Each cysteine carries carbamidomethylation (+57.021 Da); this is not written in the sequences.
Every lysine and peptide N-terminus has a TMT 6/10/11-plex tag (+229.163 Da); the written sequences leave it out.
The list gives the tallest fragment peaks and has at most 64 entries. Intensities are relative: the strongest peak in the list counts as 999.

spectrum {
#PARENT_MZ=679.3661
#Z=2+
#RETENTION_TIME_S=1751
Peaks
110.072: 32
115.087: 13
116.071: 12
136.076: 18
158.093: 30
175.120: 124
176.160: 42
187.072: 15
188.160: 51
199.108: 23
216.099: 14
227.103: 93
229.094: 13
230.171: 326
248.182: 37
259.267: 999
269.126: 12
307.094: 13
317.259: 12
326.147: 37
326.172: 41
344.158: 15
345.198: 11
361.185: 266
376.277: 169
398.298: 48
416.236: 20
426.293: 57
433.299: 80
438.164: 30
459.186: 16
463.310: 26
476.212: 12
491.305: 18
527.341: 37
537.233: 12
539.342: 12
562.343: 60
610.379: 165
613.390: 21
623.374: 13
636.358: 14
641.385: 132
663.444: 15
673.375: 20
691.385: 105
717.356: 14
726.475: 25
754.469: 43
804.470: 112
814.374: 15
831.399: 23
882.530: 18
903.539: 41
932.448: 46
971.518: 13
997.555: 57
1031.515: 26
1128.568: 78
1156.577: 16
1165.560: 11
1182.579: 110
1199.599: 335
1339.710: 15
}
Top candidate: PVTNIQDGER
Reliability: very high
Other contenders: none
Elemental formula: C54[13C]4H97N16[15N]O20; Share of listed intensity explained: 32%; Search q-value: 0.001; Source protein: Catalase X (katX, P94377); Location: 185-194; Organism: Bacillus subtilis; Termini: one end was not made by the enzyme
Annotation: 158.093 y1-17, 175.120 y1, 230.171 whole tag, 344.158 y3-17, 361.185 y3, 398.298 a2, 426.293 b2, 459.186 y4-17, 476.212 y4, 527.341 b3, 613.390 a4, 623.374 b4-18, 641.385 b4, 717.356 y6, 726.475 a5, 754.469 b5, 814.374 y7-17, 831.399 y7, 882.530 b6, 932.448 y8, 997.555 b7, 1031.515 y9

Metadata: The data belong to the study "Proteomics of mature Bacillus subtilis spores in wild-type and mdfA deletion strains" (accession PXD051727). Sample: Bacillus subtilis PY79. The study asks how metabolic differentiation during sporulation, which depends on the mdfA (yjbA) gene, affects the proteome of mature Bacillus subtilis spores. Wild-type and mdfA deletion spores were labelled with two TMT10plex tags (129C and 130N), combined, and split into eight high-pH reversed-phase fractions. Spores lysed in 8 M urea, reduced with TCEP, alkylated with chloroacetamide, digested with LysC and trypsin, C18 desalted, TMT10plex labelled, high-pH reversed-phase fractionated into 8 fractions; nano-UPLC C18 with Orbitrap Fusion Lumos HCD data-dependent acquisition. Digestion enzyme: trypsin.